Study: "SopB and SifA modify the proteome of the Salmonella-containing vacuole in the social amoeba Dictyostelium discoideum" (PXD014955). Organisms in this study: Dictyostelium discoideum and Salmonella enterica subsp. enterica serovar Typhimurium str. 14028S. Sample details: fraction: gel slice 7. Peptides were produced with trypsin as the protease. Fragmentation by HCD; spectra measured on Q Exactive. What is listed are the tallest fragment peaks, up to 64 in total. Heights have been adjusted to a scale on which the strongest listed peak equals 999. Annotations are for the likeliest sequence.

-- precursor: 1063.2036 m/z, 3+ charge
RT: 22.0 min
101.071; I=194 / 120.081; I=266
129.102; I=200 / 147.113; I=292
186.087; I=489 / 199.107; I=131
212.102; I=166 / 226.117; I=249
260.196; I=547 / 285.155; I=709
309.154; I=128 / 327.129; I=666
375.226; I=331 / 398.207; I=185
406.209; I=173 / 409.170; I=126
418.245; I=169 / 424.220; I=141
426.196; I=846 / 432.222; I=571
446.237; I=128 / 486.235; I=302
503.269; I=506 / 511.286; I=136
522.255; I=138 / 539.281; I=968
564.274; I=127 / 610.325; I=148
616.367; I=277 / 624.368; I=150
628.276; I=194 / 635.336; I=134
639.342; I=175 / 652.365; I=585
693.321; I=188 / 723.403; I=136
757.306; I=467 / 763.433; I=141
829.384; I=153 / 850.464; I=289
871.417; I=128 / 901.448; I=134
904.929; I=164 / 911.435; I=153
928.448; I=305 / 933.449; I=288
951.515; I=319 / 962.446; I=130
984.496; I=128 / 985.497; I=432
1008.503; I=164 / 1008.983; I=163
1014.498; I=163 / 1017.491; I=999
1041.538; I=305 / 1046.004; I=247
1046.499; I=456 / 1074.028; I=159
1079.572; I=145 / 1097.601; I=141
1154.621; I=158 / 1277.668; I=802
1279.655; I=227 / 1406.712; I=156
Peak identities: 147.113 [y1 +K]; 260.196 [y2 +L]; 375.226 [y3 +D]; 616.367 [y5 +LQ]; 763.433 [y6 +F]; 850.464 [y7 +S]; 951.515 [y8 +T]; 1079.572 [y9 +Q]; 1277.668 [y11 +PT]; 639.342 [y11^2+]; 1406.712 [y12 +E]; 904.929 [y16^2+]; 933.449 [y17^2+ +G]; 1017.491 [y19^2+ +PA]; 1074.028 [y20^2+ +I]; 186.087 [b2 +(+57.02)-AG]; 285.155 [b3 +V]; 432.222 [b4 +F]; 829.384 [b8]; 928.448 [b9 +V]; 1041.538 [b10 +I]; 1154.621 [b11 +I]; 129.102 [y1-H2O]; 901.448 [y17-CH4SO^2+]; 985.497 [y19-CH4SO^2+]; 1008.983 [y19-NH3^2+]; 101.071 [a1]; 199.107 [int(PT)]; 212.102 [int(PN)]; 226.117 [int(PAG)]; 327.129 [int(PND)]; 424.220 [int(PAGPT)]; 426.196 [int(PNDV)]; 539.281 [int(PNDVI)]; 652.365 [int(PNDVII)]; 120.081 [imm F]
Plausible peptides: {"(+57.02)-AGVFAPNDVIIPAGPTGM(+15.99)EPTQTSFLQDLK": "70%"}